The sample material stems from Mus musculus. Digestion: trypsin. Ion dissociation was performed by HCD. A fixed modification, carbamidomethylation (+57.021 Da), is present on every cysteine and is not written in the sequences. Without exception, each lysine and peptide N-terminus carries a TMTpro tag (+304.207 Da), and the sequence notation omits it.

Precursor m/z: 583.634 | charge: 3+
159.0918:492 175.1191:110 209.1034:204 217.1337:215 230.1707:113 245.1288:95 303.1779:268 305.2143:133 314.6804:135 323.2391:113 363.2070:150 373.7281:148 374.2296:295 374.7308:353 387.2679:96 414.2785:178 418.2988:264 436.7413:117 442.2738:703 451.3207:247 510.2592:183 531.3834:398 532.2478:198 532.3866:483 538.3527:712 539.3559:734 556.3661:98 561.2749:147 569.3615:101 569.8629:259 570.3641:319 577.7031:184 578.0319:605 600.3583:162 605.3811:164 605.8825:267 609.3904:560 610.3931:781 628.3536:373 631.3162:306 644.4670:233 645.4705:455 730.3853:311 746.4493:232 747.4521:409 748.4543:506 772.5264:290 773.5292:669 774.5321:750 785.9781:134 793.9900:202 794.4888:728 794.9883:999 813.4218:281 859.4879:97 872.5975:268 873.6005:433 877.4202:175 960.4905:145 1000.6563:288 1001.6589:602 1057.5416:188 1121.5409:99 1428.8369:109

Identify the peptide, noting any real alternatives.
1. HWPFM[Oxidation]VVNDAGR | 0.99

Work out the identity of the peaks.
imm(W) (159.09) | y1 (175.12) | y3 (303.18) | cleaved tag (305.21) | b2++ (314.68) | b3++ (363.21) | a1 (414.28) | b4++ (436.74) | b1 (442.27) | b5++ (510.26) | y5 (532.25) | y10++ (561.27) | a2 (600.36) | b2 (628.35) | y6 (631.32) | y7 (730.39) | y8-CH4SO (813.42) | y8 (877.42) | y9-CH4SO (960.49) | y10-CH4SO (1057.54) | y10 (1121.54)

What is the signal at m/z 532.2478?
The ion y5 gives the peak at m/z 532.2478; it corresponds to the last 5 residues (NDAGR), charge 1+.

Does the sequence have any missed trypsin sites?
No site was missed.

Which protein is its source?
Heat shock cognate 71 kDa protein (Hspa8, P63017), residues 89 to 100.

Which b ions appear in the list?
b1, b2, b3, b4 and b5.